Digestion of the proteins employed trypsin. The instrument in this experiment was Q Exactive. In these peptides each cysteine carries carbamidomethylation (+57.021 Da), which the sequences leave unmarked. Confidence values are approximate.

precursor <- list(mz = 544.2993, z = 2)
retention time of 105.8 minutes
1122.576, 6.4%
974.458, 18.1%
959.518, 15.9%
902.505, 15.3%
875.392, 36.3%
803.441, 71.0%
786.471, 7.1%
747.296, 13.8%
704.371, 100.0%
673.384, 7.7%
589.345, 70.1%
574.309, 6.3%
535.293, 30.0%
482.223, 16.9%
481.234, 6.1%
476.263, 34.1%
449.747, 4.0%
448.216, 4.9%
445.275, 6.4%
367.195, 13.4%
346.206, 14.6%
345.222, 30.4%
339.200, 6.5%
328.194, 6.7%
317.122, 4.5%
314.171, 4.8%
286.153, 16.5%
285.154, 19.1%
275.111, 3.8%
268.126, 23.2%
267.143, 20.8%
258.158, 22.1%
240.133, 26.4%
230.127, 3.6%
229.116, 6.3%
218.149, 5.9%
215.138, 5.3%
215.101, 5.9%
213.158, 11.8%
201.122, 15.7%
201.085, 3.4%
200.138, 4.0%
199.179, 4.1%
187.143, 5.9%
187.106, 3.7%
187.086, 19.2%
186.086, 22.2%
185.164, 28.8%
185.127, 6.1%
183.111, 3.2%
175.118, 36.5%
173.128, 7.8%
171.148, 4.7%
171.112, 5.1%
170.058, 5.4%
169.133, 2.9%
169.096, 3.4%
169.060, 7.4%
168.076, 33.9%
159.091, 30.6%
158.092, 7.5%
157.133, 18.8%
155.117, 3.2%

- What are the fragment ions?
  158.092 (a2), 168.076 (b2-H2O), 169.060 (b2-NH3), 171.112 (int(GL)), 175.118 (y1), 186.086 (b2), 187.106 (int(VD-CO)), 201.122 (int(DL-CO)), 215.101 (int(VD)), 229.116 (int(DL)), 267.143 (b3-H2O), 268.126 (b3-NH3), 285.154 (b3), 314.171 (int(VVD)), 328.194 (y3-NH3), 345.222 (y3), 367.195 (b4-NH3), 476.263 (y4), 481.234 (b5-H2O), 482.223 (b5-NH3), 535.293 (p-H2O 2+), 589.345 (y5), 704.371 (y6), 803.441 (y7), 902.505 (y8), 959.518 (y9)

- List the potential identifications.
  QGVVDLMGLR [99%]

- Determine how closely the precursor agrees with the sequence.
  The mass error is -1.4 ppm, as the calculated m/z is 544.3001.